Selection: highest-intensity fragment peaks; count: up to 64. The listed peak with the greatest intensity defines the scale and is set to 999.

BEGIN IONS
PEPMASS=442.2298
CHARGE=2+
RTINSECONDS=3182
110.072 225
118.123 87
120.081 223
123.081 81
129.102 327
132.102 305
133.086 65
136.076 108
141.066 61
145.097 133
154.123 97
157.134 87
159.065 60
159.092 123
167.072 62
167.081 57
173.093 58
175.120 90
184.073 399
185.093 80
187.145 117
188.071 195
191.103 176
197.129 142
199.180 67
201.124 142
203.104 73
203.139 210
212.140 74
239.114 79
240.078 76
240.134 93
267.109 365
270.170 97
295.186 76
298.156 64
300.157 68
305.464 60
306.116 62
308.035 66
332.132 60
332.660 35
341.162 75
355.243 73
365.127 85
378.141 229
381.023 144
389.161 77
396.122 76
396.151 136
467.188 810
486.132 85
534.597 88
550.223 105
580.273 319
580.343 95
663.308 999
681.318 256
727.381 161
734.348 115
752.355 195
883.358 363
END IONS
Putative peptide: HEEAITAL
Posterior probability: 99%
Chemical formula: C38H62N10O14
Theoretical neutral mass: 882.4447 Da
Precursor mass error: +0.4 ppm
Intensity explained: 47%
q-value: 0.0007
Precursor neutral mass: 882.445 Da
Residues whose order the peaks leave open: H1-E2
Peak labels: b6-H2O = 663.31, b4 = 467.19, b2 = 267.11, b5 = 580.27, y1 = 132.10, b6 = 681.32, b3-H2O = 378.14, immonium H = 110.07, y2 = 203.14, b7 = 752.36, b3 = 396.15, internal-TA-CO = 145.10, b7-H2O = 734.35, a2 = 239.11, b6 2+ = 341.16, internal-TA = 173.09

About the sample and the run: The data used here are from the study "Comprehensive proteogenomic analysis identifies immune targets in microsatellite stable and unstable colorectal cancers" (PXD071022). The sample under study is from Homo sapiens. Recorded for this sample: material: primary tumor tissue (colon); clinical group: colorectal adenocarcinoma; extract: HLA class I peptides (W6/32 immunoprecipitation). Digestion: none; peptides measured without protease treatment. Measurements were performed with Orbitrap Ascend as the instrument.